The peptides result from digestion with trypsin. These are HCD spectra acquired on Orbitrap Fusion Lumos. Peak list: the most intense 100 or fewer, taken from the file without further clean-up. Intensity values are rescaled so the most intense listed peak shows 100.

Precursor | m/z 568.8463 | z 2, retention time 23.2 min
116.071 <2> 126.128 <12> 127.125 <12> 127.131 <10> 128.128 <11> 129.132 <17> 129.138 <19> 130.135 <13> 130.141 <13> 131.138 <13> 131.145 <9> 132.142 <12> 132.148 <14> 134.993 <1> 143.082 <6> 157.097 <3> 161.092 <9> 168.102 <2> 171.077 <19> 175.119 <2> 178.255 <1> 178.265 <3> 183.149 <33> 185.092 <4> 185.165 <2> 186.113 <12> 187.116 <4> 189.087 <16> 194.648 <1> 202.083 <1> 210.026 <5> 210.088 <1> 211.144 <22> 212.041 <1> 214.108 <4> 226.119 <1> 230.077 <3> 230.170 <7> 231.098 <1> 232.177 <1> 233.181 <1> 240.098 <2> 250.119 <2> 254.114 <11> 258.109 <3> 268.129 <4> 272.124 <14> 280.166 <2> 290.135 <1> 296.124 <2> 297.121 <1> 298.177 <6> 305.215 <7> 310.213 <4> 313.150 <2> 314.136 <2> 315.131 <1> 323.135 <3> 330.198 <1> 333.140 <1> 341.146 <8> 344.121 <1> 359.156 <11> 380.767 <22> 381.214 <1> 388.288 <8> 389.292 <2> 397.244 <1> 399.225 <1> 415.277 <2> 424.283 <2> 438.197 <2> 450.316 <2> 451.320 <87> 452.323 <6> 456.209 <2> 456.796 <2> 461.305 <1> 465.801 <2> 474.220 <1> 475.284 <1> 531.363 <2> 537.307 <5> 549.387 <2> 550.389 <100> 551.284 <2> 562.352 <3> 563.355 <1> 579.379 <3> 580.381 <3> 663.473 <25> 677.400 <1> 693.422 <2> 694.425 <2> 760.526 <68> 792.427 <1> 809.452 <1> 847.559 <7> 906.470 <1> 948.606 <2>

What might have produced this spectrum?
TSTSPIVK[+304.2071] (prob. 99%)

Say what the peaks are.
550.389 [y2], 451.320 [y1], 760.526 [y4], 183.149 [internal PI-28], 663.473 [y3], 211.144 [internal PI], 380.767 [y4^2], 171.077 [b2-18], 129.138 [reporter], 129.132 [reporter], 189.087 [b2], 272.124 [b3-18], 132.148 [reporter], 130.141 [reporter], 130.135 [reporter], 131.138 [reporter], 127.125 [reporter], 132.142 [reporter], 126.128 [reporter], 359.156 [b4-18], 128.128 [reporter], 127.131 [reporter], 131.145 [reporter], 161.092 [a2], 847.559 [y5], 305.215 [intact tag], 452.323 [y1 iso1], 298.177 [internal SPI], 185.092 [internal SP], 310.213 [internal PIV], 157.097 [internal SP-28], 424.283 [y5^2], 456.209 [b5-18], 415.277 [y5-18^2], 948.606 [y6], 465.801 [y6-18^2], 280.166 [internal SPI-18], 399.225 [internal TSPI], 474.220 [b5], 290.135 [b3], 397.244 [internal SPIV]